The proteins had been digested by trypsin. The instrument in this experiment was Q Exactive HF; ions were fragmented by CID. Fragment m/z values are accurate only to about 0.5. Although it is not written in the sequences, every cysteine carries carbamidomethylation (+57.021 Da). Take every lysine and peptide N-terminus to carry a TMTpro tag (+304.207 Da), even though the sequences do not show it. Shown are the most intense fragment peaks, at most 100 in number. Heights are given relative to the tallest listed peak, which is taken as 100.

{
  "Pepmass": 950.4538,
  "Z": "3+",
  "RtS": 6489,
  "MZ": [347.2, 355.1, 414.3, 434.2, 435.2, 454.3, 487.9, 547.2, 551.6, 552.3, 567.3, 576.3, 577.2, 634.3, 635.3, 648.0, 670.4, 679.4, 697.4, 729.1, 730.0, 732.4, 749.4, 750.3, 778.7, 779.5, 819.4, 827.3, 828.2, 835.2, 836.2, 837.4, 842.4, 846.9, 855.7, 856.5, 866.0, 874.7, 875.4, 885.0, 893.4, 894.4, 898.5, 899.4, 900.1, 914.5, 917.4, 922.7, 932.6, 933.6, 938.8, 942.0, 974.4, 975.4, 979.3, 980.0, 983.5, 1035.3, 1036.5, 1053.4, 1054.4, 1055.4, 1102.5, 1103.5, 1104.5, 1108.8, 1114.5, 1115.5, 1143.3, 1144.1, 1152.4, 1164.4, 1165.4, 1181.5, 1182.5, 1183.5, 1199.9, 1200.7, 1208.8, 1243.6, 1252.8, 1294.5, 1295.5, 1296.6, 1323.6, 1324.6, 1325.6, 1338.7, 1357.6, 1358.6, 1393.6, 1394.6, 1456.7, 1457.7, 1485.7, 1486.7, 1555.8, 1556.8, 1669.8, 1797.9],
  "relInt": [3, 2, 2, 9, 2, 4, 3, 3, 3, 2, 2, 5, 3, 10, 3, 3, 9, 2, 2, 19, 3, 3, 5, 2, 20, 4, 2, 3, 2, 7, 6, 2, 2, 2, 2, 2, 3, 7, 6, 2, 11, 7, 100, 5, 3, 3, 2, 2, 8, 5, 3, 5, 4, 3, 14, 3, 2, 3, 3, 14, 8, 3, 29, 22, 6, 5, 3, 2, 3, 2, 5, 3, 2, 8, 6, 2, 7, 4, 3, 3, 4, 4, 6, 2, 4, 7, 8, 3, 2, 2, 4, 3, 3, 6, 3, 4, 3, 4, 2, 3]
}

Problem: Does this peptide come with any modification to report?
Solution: Yes. Modification entry: oxidation on M2 and oxidation on M4.

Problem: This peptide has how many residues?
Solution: Residue count: 23.

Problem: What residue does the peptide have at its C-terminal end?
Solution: Arginine [R].

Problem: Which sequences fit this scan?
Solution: VM(+15.99)EM(+15.99)FQPSAVVLQCGSDSLSGDR 99%

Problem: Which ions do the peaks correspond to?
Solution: 347.2 y(3), 434.2 y(4), 435.2 y(4) 13C, 547.2 y(5), 634.3 y(6), 635.3 y(6) 13C, 670.4 b(9)-H2O^2, 729.1 b(10)^2, 732.4 y(7)-NH3, 749.4 y(7), 750.3 y(7) 13C, 778.7 b(11)^2, 893.4 y(9), 894.4 y(9) 13C, 898.5 b(13)^2, 974.4 b(5), 975.4 b(5) 13C, 979.3 b(14)^2, 1053.4 y(10), 1054.4 y(10) 13C, 1102.5 b(6), 1103.5 b(6) 13C, 1181.5 y(11), 1182.5 y(11) 13C, 1294.5 y(12), 1357.6 b(9), 1358.6 b(9) 13C, 1393.6 y(13), 1394.6 y(13) 13C, 1456.7 b(10), 1555.8 b(11)

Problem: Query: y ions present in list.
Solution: y3, y4, y5, y6, y7, y9, y10, y11, y12 and y13.